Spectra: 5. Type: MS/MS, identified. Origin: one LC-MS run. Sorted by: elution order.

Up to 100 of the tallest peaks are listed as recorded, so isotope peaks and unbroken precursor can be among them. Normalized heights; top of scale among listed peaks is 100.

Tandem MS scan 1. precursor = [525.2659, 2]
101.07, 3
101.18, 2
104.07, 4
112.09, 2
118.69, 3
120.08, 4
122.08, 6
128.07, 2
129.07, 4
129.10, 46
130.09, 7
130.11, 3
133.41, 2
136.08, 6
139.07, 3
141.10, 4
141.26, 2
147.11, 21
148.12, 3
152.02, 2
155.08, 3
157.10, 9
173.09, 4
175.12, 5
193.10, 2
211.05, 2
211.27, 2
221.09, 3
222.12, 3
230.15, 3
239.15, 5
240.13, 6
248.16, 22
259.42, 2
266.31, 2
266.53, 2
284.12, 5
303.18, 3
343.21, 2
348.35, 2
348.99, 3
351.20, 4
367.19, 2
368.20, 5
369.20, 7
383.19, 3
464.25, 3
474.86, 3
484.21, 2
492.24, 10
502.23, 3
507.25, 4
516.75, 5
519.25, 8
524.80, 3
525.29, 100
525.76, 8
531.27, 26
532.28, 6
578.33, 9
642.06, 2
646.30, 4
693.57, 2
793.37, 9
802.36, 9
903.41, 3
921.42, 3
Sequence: KQFDPADTK, probability 0.99
Chemical formula: C46H72N12O16 | Theoretical neutral mass: 1048.5189 Da | Intensity explained: 44% | Observed mass: 1048.517 Da
Peaks accounted for:
- imm(Q), 101.07
- imm(F), 120.08
- y1-H2O, 129.10
- y1-NH3, 130.09
- y1-H2O+i, 130.11
- y1, 147.11
- y1+i, 148.12
- y2-H2O, 230.15
- b2-H2O, 239.15
- b2-NH3, 240.13
- y2, 248.16
- internal DPA, 284.12
- b4-NH3, 502.23
- parent-NH3^2, 516.75
- b4, 519.25
- y5, 531.27
- y5+i, 532.28
- y6, 646.30
- y7, 793.37
- b7, 802.36
- b8, 903.41
- y8, 921.42

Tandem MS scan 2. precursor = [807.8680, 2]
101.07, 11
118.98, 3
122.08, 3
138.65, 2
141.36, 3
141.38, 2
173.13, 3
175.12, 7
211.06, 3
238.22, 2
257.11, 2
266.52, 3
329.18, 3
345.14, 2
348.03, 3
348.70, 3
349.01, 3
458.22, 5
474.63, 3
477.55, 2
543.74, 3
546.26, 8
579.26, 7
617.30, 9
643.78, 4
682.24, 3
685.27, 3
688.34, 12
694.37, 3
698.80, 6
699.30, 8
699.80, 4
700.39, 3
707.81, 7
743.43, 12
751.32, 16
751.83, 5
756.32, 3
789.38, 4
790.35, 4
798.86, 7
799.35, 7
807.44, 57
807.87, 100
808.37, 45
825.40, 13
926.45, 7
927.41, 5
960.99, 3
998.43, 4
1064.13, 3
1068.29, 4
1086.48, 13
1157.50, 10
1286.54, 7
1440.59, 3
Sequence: LSQEAC(+57.02)THAAQNER, probability 0.99
Chemical formula: C63H103N23O25S | Theoretical neutral mass: 1613.7216 Da | Intensity explained: 71% | Observed mass: 1613.721 Da
Peaks accounted for:
- imm(Q), 101.07
- a2, 173.13
- y1, 175.12
- b3, 329.18
- b4, 458.22
- y9^2, 543.74
- y4, 546.26
- y10^2, 579.26
- y5, 617.30
- y11^2, 643.78
- y6, 688.34
- y12-H2O^2, 698.80
- y12-NH3^2, 699.30
- y12-NH3^2+i, 699.80
- y12^2, 707.81
- y13^2, 751.32
- y13^2+i, 751.83
- b7, 790.35
- parent-H2O^2, 798.86
- parent-H2O^2+i, 799.35
- parent^2, 807.87
- parent^2+i, 808.37
- y7, 825.40
- y8, 926.45
- b8, 927.41
- b9, 998.43
- y9, 1086.48
- y10, 1157.50
- y11, 1286.54
- b13, 1440.59

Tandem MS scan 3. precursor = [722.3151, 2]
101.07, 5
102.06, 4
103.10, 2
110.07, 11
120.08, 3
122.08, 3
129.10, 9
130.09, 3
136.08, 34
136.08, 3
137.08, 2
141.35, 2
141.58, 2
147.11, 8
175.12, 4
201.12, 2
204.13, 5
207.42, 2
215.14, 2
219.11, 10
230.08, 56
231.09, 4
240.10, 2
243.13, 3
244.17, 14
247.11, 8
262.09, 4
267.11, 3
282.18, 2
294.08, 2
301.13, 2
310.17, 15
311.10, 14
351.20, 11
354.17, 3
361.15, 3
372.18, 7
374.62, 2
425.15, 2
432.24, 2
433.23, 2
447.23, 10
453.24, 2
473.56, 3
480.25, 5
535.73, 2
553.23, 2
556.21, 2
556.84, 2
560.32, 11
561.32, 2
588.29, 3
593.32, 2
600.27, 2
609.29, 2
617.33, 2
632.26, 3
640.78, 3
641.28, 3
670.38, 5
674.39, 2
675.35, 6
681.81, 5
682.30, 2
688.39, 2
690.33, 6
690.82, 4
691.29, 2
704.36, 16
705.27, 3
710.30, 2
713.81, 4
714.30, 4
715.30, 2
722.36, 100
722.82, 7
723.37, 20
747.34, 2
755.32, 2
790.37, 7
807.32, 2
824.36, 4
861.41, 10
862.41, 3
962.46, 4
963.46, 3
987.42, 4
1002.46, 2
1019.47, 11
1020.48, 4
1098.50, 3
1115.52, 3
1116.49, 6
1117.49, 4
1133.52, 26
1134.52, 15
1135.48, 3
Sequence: YM(+15.99)NGTADDLHYK, probability 0.99
Chemical formula: C62H90N16O22S | Theoretical neutral mass: 1442.6136 Da | Intensity explained: 40% | Observed mass: 1442.616 Da
Peaks accounted for:
- imm(H), 110.07
- y1-H2O, 129.10
- y1-NH3, 130.09
- imm(Y), 136.08
- imm(Y)+i, 137.08
- y1, 147.11
- b2-CH4SO, 247.11
- internal M(+15.99)N, 262.09
- internal HY, 301.13
- y2, 310.17
- b2, 311.10
- b3-CH4SO, 361.15
- b3, 425.15
- y3, 447.23
- y4, 560.32
- y4+i, 561.32
- y11-NH3^2, 632.26
- y11^2, 640.78
- y11^2+i, 641.28
- y5, 675.35
- parent-NH3^2, 713.81
- y6, 790.37
- y7, 861.41
- y7+i, 862.41
- y8, 962.46
- y8+i, 963.46
- y9-NH3, 1002.46
- y9, 1019.47
- y9+i, 1020.48
- y10-H2O, 1115.52
- y10-NH3, 1116.49
- y10-NH3+i, 1117.49
- y10, 1133.52
- y10+i, 1134.52

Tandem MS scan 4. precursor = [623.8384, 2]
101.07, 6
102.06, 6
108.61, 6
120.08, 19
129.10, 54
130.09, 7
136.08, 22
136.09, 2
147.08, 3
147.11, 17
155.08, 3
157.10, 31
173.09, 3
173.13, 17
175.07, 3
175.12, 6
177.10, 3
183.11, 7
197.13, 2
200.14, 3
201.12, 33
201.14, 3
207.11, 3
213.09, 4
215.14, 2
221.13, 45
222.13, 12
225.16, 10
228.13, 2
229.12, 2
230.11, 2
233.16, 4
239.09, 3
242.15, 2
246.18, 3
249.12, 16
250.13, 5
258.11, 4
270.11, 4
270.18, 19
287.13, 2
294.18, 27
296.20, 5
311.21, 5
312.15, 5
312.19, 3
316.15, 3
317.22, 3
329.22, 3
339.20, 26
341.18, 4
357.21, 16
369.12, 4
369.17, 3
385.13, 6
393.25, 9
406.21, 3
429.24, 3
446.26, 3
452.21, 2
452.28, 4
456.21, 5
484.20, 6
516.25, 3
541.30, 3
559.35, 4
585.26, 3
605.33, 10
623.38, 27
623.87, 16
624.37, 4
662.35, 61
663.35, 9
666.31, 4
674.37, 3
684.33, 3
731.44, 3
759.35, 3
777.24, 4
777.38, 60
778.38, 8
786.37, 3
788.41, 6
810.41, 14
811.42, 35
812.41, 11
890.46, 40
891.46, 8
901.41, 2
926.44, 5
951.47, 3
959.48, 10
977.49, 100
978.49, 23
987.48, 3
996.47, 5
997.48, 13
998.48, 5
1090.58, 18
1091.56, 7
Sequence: GVISLDGPDVFK, probability 0.99
Chemical formula: C57H91N13O18 | Theoretical neutral mass: 1245.6605 Da | Intensity explained: 62% | Observed mass: 1245.662 Da
Peaks accounted for:
- imm(F), 120.08
- a2, 129.10
- y1-NH3, 130.09
- y1, 147.11
- internal GP, 155.08
- b2, 157.10
- internal IS-CO, 173.13
- internal IS-H2O, 183.11
- internal IS, 201.12
- internal PD, 213.09
- internal LD, 229.12
- internal DGP, 270.11
- b3, 270.18
- y2, 294.18
- internal PDV, 312.15
- internal SLD, 316.15
- a4, 329.22
- b4-H2O, 339.20
- b4, 357.21
- internal GPDV, 369.17
- internal DGPD, 385.13
- y3, 393.25
- internal ISLD, 429.24
- b5-H2O, 452.28
- y5, 605.33
- y6, 662.35
- y6+i, 663.35
- y7, 777.38
- y7+i, 778.38
- y8, 890.46
- y8+i, 891.46
- y9-H2O, 959.48
- y9, 977.49
- y9+i, 978.49
- y10, 1090.58

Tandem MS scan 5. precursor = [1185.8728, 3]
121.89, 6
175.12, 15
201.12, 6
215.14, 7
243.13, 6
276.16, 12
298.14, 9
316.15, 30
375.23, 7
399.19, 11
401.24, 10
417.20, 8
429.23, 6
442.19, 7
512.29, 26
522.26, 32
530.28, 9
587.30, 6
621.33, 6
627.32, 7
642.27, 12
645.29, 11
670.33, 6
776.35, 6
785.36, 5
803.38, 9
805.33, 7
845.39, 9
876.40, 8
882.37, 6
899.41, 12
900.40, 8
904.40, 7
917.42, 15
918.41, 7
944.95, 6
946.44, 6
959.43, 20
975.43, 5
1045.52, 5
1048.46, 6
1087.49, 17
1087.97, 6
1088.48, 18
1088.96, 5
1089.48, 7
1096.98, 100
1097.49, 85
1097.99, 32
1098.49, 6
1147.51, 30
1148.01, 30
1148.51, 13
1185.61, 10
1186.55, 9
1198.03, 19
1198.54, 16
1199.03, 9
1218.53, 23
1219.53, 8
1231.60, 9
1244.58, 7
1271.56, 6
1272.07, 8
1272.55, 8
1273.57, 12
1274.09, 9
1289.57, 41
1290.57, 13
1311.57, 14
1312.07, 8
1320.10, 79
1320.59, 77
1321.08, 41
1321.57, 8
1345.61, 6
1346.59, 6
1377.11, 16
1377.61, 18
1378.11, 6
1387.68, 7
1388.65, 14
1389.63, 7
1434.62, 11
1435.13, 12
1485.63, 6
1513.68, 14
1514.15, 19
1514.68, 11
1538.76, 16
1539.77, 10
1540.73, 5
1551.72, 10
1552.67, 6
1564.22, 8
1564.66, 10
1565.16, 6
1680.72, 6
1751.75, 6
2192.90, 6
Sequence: LSDLTGTDNPFTTPGSAEAEYVAMQNSMDHVTR, probability 0.99
Chemical formula: C149H231N41O56S2 | Theoretical neutral mass: 3554.5930 Da | Intensity explained: 77% | Observed mass: 3554.597 Da
Peaks accounted for:
- y1, 175.12
- b2, 201.12
- internal LT, 215.14
- y2, 276.16
- b3-H2O, 298.14
- b3, 316.15
- y3, 375.23
- a4, 401.24
- internal SDLT, 417.20
- b4, 429.23
- internal PGSAE, 442.19
- y4, 512.29
- b5, 530.28
- b6, 587.30
- y5, 627.32
- y11^2, 645.29
- b7-H2O, 670.33
- y13^2, 776.35
- b8-H2O, 785.36
- b8, 803.38
- y7, 845.39
- y15^2, 876.40
- b9-H2O, 899.41
- b9, 917.42
- y8, 959.43
- y19^2, 1048.46
- y9, 1087.49
- y20-H2O^2, 1087.97
- y9+i, 1088.48
- y9+2i, 1089.48
- y20^2, 1096.98
- y20^2+i, 1097.49
- y20^2+2i, 1097.99
- y20^2+3i, 1098.49
- y21^2, 1147.51
- y21^2+i, 1148.01
- y21^2+2i, 1148.51
- y22^2, 1198.03
- y22^2+i, 1198.54
- y22^2+2i, 1199.03
- y10, 1218.53
- y10+i, 1219.53
- b12-H2O, 1244.58
- y23^2, 1271.56
- y11-NH3, 1272.55
- y11, 1289.57
- y11+i, 1290.57
- y24-NH3^2, 1311.57
- y24-NH3^2+i, 1312.07
- y24^2, 1320.10
- y24^2+i, 1320.59
- y24^2+2i, 1321.08
- b13-H2O, 1345.61
- b13-NH3, 1346.59
- y25^2, 1377.11
- y25^2+i, 1377.61
- y25^2+2i, 1378.11
- y12, 1388.65
- y26^2, 1434.62
- y26^2+i, 1435.13
- y28^2, 1513.68
- y14, 1680.72

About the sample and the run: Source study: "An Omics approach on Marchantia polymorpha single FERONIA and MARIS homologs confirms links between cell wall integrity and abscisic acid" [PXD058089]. Taxonomy: Marchantia polymorpha. The sample: run type: fraction series; material: thallus with rhizoids; pooled conditions: Tak-1, Tak-2, Mpfer-1, Mpmri-1; extract: strong cation exchange fractionation; fraction: SCX fraction 6. The digest was prepared with trypsin. Fragment spectra were generated by HCD and measured on Q Exactive Plus.